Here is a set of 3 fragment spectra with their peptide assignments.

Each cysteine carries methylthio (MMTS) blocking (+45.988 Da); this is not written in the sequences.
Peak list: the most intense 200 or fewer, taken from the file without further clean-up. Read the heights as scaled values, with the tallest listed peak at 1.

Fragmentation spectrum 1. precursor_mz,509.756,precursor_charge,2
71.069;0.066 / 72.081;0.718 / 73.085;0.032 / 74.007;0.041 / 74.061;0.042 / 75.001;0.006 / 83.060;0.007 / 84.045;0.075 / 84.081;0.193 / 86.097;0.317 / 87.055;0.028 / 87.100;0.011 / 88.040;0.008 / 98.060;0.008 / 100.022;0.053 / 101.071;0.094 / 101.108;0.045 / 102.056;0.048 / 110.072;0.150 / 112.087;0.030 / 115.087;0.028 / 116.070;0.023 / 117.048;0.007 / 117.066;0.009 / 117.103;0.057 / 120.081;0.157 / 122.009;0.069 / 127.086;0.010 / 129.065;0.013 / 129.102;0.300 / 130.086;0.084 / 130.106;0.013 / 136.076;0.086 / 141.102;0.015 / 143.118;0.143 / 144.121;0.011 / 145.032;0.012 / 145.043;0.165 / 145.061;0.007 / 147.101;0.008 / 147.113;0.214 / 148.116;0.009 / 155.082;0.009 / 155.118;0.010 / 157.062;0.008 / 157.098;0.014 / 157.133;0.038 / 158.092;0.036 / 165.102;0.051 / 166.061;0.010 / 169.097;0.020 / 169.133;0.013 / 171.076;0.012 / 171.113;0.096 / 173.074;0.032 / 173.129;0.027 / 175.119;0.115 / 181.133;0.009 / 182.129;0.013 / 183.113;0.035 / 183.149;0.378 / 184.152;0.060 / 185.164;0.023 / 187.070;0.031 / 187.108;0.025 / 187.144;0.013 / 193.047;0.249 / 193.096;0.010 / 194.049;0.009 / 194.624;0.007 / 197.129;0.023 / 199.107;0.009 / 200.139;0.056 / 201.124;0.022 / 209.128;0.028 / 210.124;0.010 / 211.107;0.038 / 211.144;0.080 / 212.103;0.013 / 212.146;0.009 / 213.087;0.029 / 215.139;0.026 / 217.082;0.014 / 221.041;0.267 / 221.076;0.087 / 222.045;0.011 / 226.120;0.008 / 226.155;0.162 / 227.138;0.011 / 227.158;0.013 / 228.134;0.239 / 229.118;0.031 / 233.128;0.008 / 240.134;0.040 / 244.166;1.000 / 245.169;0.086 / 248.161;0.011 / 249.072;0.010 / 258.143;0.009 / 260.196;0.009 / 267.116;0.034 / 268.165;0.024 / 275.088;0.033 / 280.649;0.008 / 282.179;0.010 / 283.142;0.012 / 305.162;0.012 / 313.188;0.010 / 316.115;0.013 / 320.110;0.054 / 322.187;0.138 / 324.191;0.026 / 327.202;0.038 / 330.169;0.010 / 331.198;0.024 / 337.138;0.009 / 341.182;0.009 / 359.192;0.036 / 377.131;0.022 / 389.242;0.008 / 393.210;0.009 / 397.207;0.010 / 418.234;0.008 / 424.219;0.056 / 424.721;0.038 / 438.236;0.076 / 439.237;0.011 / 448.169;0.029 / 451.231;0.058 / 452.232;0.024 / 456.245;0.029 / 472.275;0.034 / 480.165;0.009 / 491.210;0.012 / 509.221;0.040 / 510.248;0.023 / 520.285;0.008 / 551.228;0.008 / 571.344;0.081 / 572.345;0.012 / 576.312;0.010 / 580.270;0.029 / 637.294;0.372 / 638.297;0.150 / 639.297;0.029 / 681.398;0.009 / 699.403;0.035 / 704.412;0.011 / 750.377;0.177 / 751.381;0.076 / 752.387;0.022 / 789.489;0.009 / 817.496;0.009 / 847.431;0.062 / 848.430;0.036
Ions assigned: 147.113 (y1 +K), 244.166 (y2 +P), 359.192 (y3 +D), 472.275 (y4 +L), 571.344 (y5 +V), 699.403 (y6 +Q), 221.041 (b2 +AC), 320.110 (b3 +V), 448.169 (b4 +Q), 129.102 (y1-H2O), 130.086 (y1-NH3), 226.155 (y2-H2O), 227.138 (y2-NH3), 341.182 (y3-H2O), 681.398 (y6-H2O), 193.047 (a2), 327.202 (internal-VQV), 377.131 (internal-CVQ), 456.245 (internal-QVLD), 72.081 (V immonium), 84.045 (Q-NH3 immonium), 84.081 (K-NH3 immonium), 86.097 (L/I immonium), 88.040 (D immonium), 101.071 (Q immonium), 101.108 (K immonium), 73.085 (V immonium M+1), 87.100 (L/I immonium M+1), 130.106 (y1-H2O M+1), 148.116 (y1 M+1), 194.049 (a2 M+1), 222.045 (b2 M+1), 227.158 (y2-H2O M+1), 245.169 (y2 M+1), 572.345 (y5 M+1)
Candidate sequences:
1) ACVQVLDPK, secure
Calculated mass: 1017.4987 Da; Backbone bonds with an ion: 7 of 8; Protein match: Chitinase domain-containing protein 1 (CHID1, Q9BWS9)

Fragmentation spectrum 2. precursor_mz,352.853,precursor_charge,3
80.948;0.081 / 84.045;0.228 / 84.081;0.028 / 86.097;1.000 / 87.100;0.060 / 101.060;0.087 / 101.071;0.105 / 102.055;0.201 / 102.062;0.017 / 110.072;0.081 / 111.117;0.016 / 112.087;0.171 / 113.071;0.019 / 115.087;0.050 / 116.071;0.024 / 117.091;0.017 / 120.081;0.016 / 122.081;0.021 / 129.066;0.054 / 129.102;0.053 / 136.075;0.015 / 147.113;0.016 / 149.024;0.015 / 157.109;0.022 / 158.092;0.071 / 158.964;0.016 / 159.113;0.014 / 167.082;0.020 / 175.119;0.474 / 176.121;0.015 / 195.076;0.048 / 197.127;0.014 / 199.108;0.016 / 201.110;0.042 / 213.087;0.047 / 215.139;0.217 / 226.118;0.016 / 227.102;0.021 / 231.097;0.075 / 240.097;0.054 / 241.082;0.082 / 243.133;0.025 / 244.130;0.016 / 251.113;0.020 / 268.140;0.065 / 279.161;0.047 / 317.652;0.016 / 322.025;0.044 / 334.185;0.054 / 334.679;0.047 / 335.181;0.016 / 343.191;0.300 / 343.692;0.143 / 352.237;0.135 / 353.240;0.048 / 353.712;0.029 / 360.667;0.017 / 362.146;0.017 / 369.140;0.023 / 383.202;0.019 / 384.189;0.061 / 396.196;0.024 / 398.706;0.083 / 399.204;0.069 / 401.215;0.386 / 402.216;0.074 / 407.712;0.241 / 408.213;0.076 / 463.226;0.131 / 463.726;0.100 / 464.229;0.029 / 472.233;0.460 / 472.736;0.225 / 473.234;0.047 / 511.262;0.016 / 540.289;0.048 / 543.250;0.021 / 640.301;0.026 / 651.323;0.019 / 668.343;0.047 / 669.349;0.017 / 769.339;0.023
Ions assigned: 175.119 (y1 +R), 401.215 (y3 +PE), 201.110 (y3++), 279.161 (y4++ +R), 343.191 (y5++ +Q), 407.712 (y6++ +E), 472.233 (y7++ +E), 243.133 (b2 +LE), 157.109 (y1-H2O), 158.092 (y1-NH3), 383.202 (y3-H2O), 384.189 (y3-NH3), 540.289 (y4-NH3), 668.343 (y5-NH3), 334.185 (y5-H2O++), 334.679 (y5-NH3++), 398.706 (y6-H2O++), 463.226 (y7-H2O++), 215.139 (a2), 199.108 (internal-PE-CO), 227.102 (internal-PE), 511.262 (internal-EQRP), 543.250 (internal-EEQR), 84.045 (E-H2O immonium), 86.097 (L/I immonium), 101.071 (Q immonium), 102.055 (E immonium), 112.087 (R-NH3 immonium), 87.100 (L/I immonium M+1), 176.121 (y1 M+1), 335.181 (y5-NH3++ M+1), 343.692 (y5++ M+1), 402.216 (y3 M+1), 408.213 (y6++ M+1), 463.726 (y7-H2O++ M+1), 464.229 (y7-H2O++ M+2), 472.736 (y7++ M+1), 473.234 (y7++ M+2), 669.349 (y5-NH3 M+1)
Candidate sequences:
1) LEEQRPER, secure
Calculated mass: 1055.5360 Da; Backbone bonds with an ion: 6 of 7

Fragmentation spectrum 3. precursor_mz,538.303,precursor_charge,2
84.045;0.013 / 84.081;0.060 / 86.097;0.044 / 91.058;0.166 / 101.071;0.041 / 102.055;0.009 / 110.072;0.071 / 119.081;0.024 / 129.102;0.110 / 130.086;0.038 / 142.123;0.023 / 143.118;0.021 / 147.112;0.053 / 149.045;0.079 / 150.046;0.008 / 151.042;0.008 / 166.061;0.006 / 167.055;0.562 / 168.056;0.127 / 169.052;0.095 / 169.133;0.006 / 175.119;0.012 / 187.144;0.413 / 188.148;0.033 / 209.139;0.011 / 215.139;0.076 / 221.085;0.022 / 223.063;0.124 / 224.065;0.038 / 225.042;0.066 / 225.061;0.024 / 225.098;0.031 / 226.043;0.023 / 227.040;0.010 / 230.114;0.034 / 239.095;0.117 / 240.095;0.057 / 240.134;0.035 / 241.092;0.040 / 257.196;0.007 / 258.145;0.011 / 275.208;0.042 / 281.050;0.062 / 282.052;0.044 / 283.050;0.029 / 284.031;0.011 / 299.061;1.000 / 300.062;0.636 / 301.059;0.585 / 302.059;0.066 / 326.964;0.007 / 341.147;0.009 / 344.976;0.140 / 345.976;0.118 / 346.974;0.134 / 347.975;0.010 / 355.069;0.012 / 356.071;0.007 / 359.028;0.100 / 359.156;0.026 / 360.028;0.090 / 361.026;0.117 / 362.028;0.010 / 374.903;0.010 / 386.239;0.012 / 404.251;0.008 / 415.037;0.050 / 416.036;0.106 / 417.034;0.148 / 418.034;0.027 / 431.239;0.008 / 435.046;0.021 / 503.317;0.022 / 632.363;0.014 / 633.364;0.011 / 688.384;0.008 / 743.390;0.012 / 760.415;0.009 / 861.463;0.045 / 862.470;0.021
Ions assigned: 147.112 (y1 +K), 275.208 (y2 +K), 404.251 (y3 +E), 503.317 (y4 +V), 632.363 (y5 +E), 760.415 (y6 +Q), 861.463 (y7 +T), 431.239 (y7++), 215.139 (b2 +TL), 129.102 (y1-H2O), 130.086 (y1-NH3), 257.196 (y2-H2O), 386.239 (y3-H2O), 743.390 (y6-NH3), 187.144 (a2), 84.045 (E-H2O immonium), 84.081 (K-NH3 immonium), 86.097 (L/I immonium), 101.071 (Q immonium), 102.055 (E immonium), 188.148 (a2 M+1), 633.364 (y5 M+1), 862.470 (y7 M+1)
Candidate sequences:
1) TLTQEVEKK, probable
Calculated mass: 1074.5921 Da; Backbone bonds with an ion: 7 of 8; Protein match: ETS-related transcription factor Elf-1 (ELF1, P32519)

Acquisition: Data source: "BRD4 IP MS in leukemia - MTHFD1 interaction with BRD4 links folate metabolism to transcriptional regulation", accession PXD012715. The sample material stems from Homo sapiens. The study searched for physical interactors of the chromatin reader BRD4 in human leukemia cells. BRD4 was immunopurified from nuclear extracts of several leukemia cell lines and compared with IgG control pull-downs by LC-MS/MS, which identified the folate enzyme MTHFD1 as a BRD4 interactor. Digestion was done with trypsin. Instrument: Q Exactive (fragmentation by HCD).